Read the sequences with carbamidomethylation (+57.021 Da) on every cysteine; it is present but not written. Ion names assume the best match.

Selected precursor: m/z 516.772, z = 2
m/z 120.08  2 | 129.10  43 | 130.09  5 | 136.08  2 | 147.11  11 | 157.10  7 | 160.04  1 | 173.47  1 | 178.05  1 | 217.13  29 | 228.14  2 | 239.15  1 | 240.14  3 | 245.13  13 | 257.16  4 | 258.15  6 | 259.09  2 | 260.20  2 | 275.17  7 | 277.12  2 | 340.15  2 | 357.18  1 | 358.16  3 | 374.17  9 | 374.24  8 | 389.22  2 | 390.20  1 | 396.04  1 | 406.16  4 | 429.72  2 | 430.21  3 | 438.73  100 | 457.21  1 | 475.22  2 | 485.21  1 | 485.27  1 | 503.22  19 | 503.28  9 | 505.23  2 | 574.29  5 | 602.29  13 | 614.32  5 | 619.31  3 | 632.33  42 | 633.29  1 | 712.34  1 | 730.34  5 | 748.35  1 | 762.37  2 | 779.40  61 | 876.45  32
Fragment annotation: 147.11 = y1 +K, 275.17 = y2 +Q, 374.24 = y3 +V, 503.28 = y4 +E, 632.33 = y5 +E, 779.40 = y6 +F, 390.20 = y6²⁺, 876.45 = y7 +P, 438.73 = y7²⁺, 157.10 = b2 +GV, 130.09 = y1-NH3, 257.16 = y2-H2O, 258.15 = y2-NH3, 485.27 = y4-H2O, 614.32 = y5-H2O, 762.37 = y6-NH3, 429.72 = y7-H2O²⁺, 430.21 = y7-NH3²⁺, 129.10 = a2, 217.13 = internal-PF-CO, 228.14 = internal-VQ, 245.13 = internal-PF, 259.09 = internal-EE, 277.12 = internal-FE, 340.15 = internal-EEV-H2O, 357.18 = internal-EVQ, 358.16 = internal-EEV, 374.17 = internal-PFE, 406.16 = internal-FEE, 503.22 = internal-PFEE, 505.23 = internal-FEEV, 602.29 = internal-PFEEV, 730.34 = internal-PFEEVQ, 120.08 = F immonium
Sequence: GVPFEEVQK
How sure: confident
Other candidates: none in contention
Mods: none
Share of listed intensity explained: 94%
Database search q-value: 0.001
Protein: Trigger factor (tig, Q1PW16)
Species: Kuenenia stuttgartiensis
Observed mass: 1031.529 Da
Order not shown by the fragments: G1-V2

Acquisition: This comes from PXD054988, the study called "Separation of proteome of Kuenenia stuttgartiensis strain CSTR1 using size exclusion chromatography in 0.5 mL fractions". The sample was prepared from Candidatus Kuenenia stuttgartensis. Sample details: run type: fraction series; strain: CSTR1; material: cell extract; extract: size exclusion fraction F18 (0.5 mL); fraction: F18. Protease for the digest: trypsin. The instrument was Orbitrap Fusion, and the fragmentation method was HCD.